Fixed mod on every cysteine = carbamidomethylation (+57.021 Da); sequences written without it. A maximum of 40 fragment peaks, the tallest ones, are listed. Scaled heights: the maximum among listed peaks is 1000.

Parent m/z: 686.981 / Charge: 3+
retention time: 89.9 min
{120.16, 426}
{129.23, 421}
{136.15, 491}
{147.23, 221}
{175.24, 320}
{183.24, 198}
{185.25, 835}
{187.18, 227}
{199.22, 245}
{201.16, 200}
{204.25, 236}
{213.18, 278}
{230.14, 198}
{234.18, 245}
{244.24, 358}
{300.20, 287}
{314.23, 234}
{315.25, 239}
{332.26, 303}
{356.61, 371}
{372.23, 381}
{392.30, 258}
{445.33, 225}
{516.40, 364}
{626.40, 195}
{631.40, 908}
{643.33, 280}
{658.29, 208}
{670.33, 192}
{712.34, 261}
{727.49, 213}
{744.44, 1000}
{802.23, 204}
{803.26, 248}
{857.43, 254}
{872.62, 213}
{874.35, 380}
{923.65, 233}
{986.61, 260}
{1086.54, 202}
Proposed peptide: YNM(+15.99)M(+15.99)ACAVDNLIDALQGK
Confidence: very high
Chemical formula: C85H139N23O30S3 | Theoretical neutral mass: 2057.9220 Da | Intensity explained: 52% | Bonds covered: 12 of 17 | Measured neutral mass: 2057.921 Da | Residues whose order the peaks leave open: Y1-M3, M4-A5, D9-L11
Marked peaks:
- y(1)-H2O, 129.23
- imm(Y), 136.15
- y(1), 147.23
- y(2)-NH3, 187.18
- y(2), 204.25
- b(3)^2+, 213.18
- y(3)-H2O, 314.23
- y(3)-NH3, 315.25
- y(3), 332.26
- y(4), 445.33
- y(5), 516.40
- y(6), 631.40
- b(5), 643.33
- b(11)^2+, 658.29
- y(7)-NH3, 727.49
- y(7), 744.44
- b(6), 803.26
- b(7), 874.35
- y(10), 1086.54

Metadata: Sample details: organism: Salmonella enterica serovar Typhimurium; material: cells; medium: M9CA medium with glucose. Proteolysis was carried out with trypsin. The spectra were recorded on Orbitrap Fusion Lumos. Fragment masses are of low resolution, good to about 0.5 m/z.